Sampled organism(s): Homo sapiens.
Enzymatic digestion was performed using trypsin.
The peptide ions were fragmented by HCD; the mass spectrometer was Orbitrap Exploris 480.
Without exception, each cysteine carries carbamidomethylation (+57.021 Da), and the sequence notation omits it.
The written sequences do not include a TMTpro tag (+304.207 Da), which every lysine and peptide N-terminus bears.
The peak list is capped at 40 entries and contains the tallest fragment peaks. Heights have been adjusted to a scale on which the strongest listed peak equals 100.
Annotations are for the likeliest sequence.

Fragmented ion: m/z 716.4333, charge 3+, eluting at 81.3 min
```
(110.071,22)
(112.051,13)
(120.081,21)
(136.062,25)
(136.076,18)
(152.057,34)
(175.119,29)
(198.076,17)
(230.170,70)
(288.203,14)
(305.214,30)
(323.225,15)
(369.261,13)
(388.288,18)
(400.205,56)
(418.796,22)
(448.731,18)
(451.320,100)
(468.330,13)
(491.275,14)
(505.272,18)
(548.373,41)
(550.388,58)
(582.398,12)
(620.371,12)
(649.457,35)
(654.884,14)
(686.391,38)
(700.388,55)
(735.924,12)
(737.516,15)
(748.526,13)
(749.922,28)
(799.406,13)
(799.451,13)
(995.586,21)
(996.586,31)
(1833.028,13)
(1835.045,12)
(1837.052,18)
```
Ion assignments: [(305.214, "intact tag"), (369.261, "b1++"), (418.796, "b2++"), (451.320, "y1"), (468.330, "b3++"), (550.388, "y2"), (620.371, "b6++"), (649.457, "y3"), (700.388, "b7++"), (737.516, "b1"), (748.526, "y4"), (749.922, "b8++"), (799.451, "b9++"), (995.586, "y6")]
Putative IDs:
1) KVVGCSCVVVK (99%)
Modifications: only the fixed ones
Molecular formula: C76[13C]21H170N18[15N]6O24S2
Precursor error: -0.3 ppm
Explained intensity: 41%
Backbone bonds with an ion: 9 of 10
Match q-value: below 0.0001
Taxon: Homo sapiens
Neutral mass: 2146.278 Da
Order taken from the database: G4-C5